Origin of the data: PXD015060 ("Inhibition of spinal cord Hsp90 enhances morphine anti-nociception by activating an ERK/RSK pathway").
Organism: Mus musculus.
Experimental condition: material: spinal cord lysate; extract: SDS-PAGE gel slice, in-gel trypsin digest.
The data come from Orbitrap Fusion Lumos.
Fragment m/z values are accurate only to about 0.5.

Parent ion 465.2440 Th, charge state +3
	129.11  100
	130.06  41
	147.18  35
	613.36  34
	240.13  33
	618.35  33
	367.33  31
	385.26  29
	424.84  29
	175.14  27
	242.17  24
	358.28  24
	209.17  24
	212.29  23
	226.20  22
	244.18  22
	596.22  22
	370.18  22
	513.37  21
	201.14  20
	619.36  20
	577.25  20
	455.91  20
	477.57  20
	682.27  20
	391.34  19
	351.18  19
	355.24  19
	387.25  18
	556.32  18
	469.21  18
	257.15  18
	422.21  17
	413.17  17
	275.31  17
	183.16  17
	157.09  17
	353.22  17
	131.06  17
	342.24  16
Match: KLQQDVM[+15.9949]EMKK
Reliability: tentative, 50%
Also possible: KLQQDVMEM[+15.9949]KK (tentative, 50%)
Protein: Kinesin-like protein KIF21A (Kif21a, Q9QXL2)
Location: 760-770
Observed mass: 1392.710 Da
Peak annotations for the first candidate: 129.11 = y1-H2O; 147.18 = y1; 242.17 = b2; 257.15 = y2-H2O; 275.31 = y2; 353.22 = b3-NH3; 370.18 = b3; 391.34 = y6^2; 577.25 = y9^2; 613.36 = b5; 682.27 = y5